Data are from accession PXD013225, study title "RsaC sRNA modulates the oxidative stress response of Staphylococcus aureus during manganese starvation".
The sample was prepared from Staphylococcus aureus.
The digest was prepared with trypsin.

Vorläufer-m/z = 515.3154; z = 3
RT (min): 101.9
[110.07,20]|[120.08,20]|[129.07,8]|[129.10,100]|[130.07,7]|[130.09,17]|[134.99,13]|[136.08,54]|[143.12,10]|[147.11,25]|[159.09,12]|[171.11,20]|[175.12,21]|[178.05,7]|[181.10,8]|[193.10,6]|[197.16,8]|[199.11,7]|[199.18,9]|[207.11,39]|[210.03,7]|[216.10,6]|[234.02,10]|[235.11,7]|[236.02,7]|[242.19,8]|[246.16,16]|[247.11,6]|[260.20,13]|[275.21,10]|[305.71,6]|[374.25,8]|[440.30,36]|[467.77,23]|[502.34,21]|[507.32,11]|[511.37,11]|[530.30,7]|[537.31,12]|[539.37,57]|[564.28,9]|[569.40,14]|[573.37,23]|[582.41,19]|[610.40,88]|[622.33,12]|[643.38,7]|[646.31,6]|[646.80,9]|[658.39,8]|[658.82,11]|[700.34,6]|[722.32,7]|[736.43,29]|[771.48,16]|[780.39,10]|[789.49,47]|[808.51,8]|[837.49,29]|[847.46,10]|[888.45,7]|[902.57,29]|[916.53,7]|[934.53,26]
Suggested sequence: RIAVVAPTYAGGLKK
Match confidence: 99%
Also possible: nothing close
Calculated mass: 1542.9246 Da
Mass error: -0.1 ppm
Intensity explained: 61%
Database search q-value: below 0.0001
Observed mass: 1542.924 Da
Residues the ladder does not order: R1-V4, G11-L13
Ions assigned: [(147.11, "y1"), (275.21, "y2"), (502.34, "y5"), (573.37, "y6"), (736.43, "y7"), (837.49, "y8"), (934.53, "y9"), (467.77, "y9^2+"), (440.30, "b4"), (539.37, "b5"), (610.40, "b6"), (305.71, "b6^2+"), (808.51, "b8"), (129.10, "y1-H2O"), (130.09, "y1-NH3"), (916.53, "y9-H2O"), (511.37, "a5"), (582.41, "a6"), (129.07, "AG internal"), (143.12, "AV-CO internal"), (171.11, "AV internal"), (181.10, "PT-H2O internal"), (199.11, "PT internal"), (207.11, "YA-CO internal"), (235.11, "YA internal"), (136.08, "imm(Y)")]
Likely interfering peptide: KIGYPVIIK (2+, m/z 515.84): b2 242.19, y2 260.20, y5 569.40, b6 658.39, b7 771.48, y7 789.49, y8 902.57